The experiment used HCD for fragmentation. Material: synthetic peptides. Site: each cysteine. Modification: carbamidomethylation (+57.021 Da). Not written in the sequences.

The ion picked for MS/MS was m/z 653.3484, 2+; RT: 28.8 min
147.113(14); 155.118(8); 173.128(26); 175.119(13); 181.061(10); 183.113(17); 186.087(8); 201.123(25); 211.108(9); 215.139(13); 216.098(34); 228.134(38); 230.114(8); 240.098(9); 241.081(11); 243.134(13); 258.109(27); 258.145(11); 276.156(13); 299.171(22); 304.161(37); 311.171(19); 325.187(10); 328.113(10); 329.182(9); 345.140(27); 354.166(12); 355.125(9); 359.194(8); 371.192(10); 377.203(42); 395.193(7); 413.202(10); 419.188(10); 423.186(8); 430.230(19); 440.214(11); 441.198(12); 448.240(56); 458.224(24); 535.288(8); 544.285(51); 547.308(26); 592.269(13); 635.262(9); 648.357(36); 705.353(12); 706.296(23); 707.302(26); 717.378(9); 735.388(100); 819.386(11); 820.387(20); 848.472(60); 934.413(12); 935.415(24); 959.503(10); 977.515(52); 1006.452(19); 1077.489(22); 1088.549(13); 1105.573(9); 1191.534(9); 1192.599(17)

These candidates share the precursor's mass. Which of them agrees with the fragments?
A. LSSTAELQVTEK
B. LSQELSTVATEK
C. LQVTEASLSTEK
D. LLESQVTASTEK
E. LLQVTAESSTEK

B, i.e. LSQELSTVATEK. The b and y ions that match come to 6 for A, 14 for B, 5 for C, 5 for D and 4 for E.

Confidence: almost certain
Labelled peaks:
147.113,y1+
173.128,a2+
183.113,b2-H2O+
201.123,b2+
215.139,int. EL-CO
216.098,int. SQ
230.114,int. QE-CO
240.098,int. QE-H2O
243.134,int. EL
258.109,int. QE
258.145,y2-H2O+
276.156,y2+
311.171,b3-H2O+
329.182,b3+
345.140,int. SQE
359.194,y3-H2O+
371.192,int. QEL
377.203,y3+
430.230,y4-H2O+
440.214,b4-H2O+
441.198,b4-NH3+
448.240,y4+
458.224,b4+
544.285,y10-H2O++
547.308,y5+
648.357,y6+
717.378,y7-H2O+
735.388,y7+
848.472,y8+
959.503,y9-H2O+
977.515,y9+
1088.549,y10-NH3+
1105.573,y10+
1192.599,y11+